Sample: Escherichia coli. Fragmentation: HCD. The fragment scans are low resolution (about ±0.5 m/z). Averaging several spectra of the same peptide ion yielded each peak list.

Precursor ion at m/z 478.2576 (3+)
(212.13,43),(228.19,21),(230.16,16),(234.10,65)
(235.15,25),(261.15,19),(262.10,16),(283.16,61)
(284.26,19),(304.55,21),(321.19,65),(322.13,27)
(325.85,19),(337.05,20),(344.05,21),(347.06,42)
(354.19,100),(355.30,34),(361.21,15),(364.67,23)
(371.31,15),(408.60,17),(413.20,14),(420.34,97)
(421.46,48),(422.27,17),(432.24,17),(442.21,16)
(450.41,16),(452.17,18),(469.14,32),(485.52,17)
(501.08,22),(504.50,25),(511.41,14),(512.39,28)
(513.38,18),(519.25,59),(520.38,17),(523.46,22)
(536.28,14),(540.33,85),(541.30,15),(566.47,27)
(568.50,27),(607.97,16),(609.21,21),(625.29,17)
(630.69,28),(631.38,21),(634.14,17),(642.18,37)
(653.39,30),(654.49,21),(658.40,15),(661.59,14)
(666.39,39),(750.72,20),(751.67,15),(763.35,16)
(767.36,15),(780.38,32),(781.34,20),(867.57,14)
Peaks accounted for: 212.13 -> b2; 234.10 -> y2; 283.16 -> b3; 321.19 -> y3; 354.19 -> b4; 355.30 -> b4 isotope; 420.34 -> y4; 519.25 -> y5; 520.38 -> y5 isotope; 540.33 -> y9++ or b5; 653.39 -> b6; 666.39 -> y6; 767.36 -> b7; 780.38 -> y7; 781.34 -> y7 isotope
Leading candidate: PNAAWLNFVVSSK (99%)
PTMs: none | Molecular formula: C67H101N17O18 | Calculated mass: 1431.7510 Da | Matched intensity: 43% | Backbone bonds with an ion: 9 of 12 | Source protein: Bifunctional (p)ppGpp synthase/hydrolase SpoT (spoT, P0AG24) | Organism: Escherichia coli | Order not fixed by the main ion series: P1-N2, W5-L6, S12-K13